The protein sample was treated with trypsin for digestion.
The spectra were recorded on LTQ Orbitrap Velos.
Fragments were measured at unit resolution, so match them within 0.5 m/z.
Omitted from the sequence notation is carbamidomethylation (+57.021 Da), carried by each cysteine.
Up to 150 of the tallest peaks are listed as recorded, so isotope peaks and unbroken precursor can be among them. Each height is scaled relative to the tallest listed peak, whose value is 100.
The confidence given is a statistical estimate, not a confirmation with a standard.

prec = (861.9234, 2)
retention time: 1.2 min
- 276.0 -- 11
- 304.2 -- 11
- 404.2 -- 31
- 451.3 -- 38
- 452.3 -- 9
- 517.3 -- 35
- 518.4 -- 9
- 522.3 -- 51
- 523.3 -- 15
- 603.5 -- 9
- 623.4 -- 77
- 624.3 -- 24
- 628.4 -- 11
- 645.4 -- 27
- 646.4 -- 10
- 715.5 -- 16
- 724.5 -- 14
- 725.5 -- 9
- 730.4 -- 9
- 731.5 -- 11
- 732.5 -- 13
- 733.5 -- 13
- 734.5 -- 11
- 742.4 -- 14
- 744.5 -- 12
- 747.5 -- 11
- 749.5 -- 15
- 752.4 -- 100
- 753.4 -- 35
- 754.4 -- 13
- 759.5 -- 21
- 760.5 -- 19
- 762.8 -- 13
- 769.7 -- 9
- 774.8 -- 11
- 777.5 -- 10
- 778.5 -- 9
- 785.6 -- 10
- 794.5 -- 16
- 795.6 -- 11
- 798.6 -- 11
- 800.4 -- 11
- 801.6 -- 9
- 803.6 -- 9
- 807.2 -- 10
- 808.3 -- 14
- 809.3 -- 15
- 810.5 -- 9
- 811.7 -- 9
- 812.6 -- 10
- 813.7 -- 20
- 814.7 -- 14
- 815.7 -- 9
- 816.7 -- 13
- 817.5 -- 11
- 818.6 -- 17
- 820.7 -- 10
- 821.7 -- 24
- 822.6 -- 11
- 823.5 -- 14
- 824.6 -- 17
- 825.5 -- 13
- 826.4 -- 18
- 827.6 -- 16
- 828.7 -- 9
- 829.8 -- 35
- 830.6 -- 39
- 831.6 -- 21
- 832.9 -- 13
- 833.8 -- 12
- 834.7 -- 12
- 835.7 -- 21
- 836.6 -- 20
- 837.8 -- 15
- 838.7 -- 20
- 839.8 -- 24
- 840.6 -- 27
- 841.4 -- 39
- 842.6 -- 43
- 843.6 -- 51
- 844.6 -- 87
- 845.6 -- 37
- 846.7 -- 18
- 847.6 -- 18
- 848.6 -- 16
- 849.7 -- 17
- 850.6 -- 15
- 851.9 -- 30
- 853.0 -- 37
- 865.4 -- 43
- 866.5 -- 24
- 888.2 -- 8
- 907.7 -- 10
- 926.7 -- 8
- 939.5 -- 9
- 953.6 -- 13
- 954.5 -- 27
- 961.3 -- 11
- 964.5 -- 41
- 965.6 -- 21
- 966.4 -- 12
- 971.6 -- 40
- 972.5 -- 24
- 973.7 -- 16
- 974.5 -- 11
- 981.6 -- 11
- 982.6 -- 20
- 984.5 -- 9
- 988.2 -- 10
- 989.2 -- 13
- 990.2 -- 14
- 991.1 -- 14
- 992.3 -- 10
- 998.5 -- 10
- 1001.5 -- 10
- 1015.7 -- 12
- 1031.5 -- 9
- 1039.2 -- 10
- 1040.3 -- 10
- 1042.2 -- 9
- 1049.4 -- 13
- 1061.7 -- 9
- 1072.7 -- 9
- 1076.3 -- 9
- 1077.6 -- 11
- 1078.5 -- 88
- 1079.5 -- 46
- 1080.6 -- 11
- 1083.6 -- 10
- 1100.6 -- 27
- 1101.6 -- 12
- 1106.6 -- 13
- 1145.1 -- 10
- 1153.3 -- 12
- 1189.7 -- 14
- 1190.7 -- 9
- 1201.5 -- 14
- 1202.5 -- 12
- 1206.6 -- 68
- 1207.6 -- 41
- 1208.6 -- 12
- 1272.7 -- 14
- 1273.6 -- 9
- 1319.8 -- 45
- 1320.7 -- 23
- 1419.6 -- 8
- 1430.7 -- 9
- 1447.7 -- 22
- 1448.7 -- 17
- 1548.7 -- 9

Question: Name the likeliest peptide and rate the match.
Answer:
  M[+15.9949]QQLQNVIETAFER, confident, 99%

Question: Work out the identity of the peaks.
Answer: 304.2 y(2), 404.2 b(3), 451.3 y(3), 452.3 y(3) iso1, 517.3 b(4), 518.4 b(4) iso1, 522.3 y(4), 523.3 y(4) iso1, 623.4 y(5), 624.3 y(5) iso1, 628.4 b(5)-NH3, 645.4 b(5), 646.4 b(5) iso1, 724.5 y(12)++, 742.4 b(6)-NH3, 752.4 y(6), 753.4 y(6) iso1, 759.5 b(6), 841.4 b(7)-NH3, 853.0 precursor-H2O++, 865.4 y(7), 866.5 y(7) iso1, 953.6 b(8)-H2O, 954.5 b(8)-NH3, 964.5 y(8), 965.6 y(8) iso1, 971.6 b(8), 972.5 b(8) iso1, 1078.5 y(9), 1079.5 y(9) iso1, 1100.6 b(9), 1101.6 b(9) iso1, 1201.5 b(10), 1202.5 b(10) iso1, 1206.6 y(10), 1207.6 y(10) iso1, 1272.7 b(11), 1273.6 b(11) iso1, 1319.8 y(11), 1320.7 y(11) iso1, 1419.6 b(12), 1447.7 y(12), 1448.7 y(12) iso1, 1548.7 b(13)

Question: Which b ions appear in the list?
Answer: b3, b4, b5, b6, b8, b9, b10, b11, b12 and b13.

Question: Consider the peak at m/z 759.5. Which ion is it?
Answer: That peak, m/z 759.5, is b(6): the first 6 residues (MQQLQN), charge 1+.